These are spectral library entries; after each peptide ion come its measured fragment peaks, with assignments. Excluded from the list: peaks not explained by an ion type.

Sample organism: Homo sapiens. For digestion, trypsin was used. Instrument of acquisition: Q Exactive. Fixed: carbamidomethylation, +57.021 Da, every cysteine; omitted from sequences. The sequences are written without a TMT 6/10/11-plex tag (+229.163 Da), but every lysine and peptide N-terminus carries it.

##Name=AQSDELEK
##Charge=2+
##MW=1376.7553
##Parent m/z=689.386
m/z (Th),abundance,annotation
230.170,100,intact tag
273.212,3,a1
301.206,2,b1
376.275,23,y1
505.318,6,y2
603.330,7,a4
618.403,6,y3
631.324,8,b4
732.368,7,a5
747.447,3,y4
760.366,16,b5
873.452,6,b6
1002.496,5,b7
Reliability: 98%

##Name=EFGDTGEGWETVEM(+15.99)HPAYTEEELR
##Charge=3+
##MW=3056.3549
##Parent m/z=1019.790
m/z (Th),abundance,annotation
110.071,83,Imm-H
136.075,13,Imm-Y
158.092,12,y1-NH3
159.091,85,Imm-W
169.096,10,int PA
173.129,12,int TV-CO
175.119,49,y1
187.072,12,int GE
201.124,12,int TV
230.170,41,intact tag
244.108,22,int GW
288.202,36,y2
359.212,19,b1
373.153,13,int EGW
489.182,14,int TEEE
506.279,12,b2
678.329,76,b4
779.377,23,b5
836.400,25,b6
937.439,14,a7
965.437,36,b7
1010.477,28,y8
1022.463,48,b8
1107.527,100,y9
1180.548,14,a9
1208.544,12,b9
1327.629,18,y11-CH4SO
1337.571,12,b10
1338.580,14,b10 iso1
Reliability: 99%

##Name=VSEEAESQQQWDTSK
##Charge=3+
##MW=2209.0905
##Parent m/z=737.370
m/z (Th),abundance,annotation
159.092,42,Imm-W
198.087,6,int SQ-H2O
199.071,11,int SE-H2O
201.087,8,int EA
216.098,19,int SQ
217.082,6,int SE
230.170,71,intact tag
257.124,10,int QQ
301.243,17,a1
329.238,30,b1
344.156,4,int SQQ
376.275,42,y1
416.270,14,b2
463.307,47,y2
517.318,10,a3
527.300,3,b3-H2O
545.313,39,b3
564.355,67,y3
646.360,23,a4
656.345,4,b4-H2O
661.371,11,y4-H2O
674.355,100,b4
679.382,62,y4
717.397,14,a5
727.381,4,b5-H2O
745.392,76,b5
846.439,18,a6
856.422,4,b6-H2O
865.461,35,y5
874.434,66,b6
933.472,6,a7
943.455,14,b7-H2O
961.467,19,b7
976.494,7,y6-NH3
993.519,5,y6
1061.529,5,a8
1071.515,7,b8-H2O
1089.526,12,b8
1217.582,5,b9
Reliability: 99%

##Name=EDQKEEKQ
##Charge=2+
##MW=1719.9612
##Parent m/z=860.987
m/z (Th),abundance,annotation
230.170,100,intact tag
331.217,8,a1
359.212,16,b1
474.239,44,b2
487.308,4,y2-NH3
504.333,20,y2
560.340,4,y5^2
602.296,8,b3
615.364,7,y3-H2O
615.856,5,y6-NH3^2
624.371,10,y6^2
633.374,12,y3
744.406,4,y4-H2O
762.418,10,y4
787.956,8,b7^2
931.559,8,a4
959.553,10,b4
1060.602,5,a5
1088.596,15,b5
1119.674,5,y5
1189.640,6,a6
1217.635,14,b6
1230.704,4,y6-NH3
1247.734,9,y6
1345.729,5,y7-NH3
1362.757,5,y7
Reliability: 99%

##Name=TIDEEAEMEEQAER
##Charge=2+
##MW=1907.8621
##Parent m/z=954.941
m/z (Th),abundance,annotation
112.087,8,Imm-R-NH3
158.092,7,y1-NH3
175.119,100,y1
201.087,11,int EA
217.081,19,int DE-CO
230.170,68,intact tag
245.077,25,int DE
261.090,8,int EM
303.223,27,a1
331.217,53,b1
390.134,7,int EME
416.307,9,a2
444.300,8,b2
503.257,11,y4
559.330,41,b3
632.298,42,y5
688.373,18,b4
761.336,8,y6
789.419,9,a5
817.414,26,b5
888.451,26,b6
892.382,15,y7
989.498,9,a7
1017.492,38,b7
1092.457,8,y9
1148.538,14,b8
1221.505,11,y10
1350.547,30,y11
1465.574,11,y12
Reliability: 99%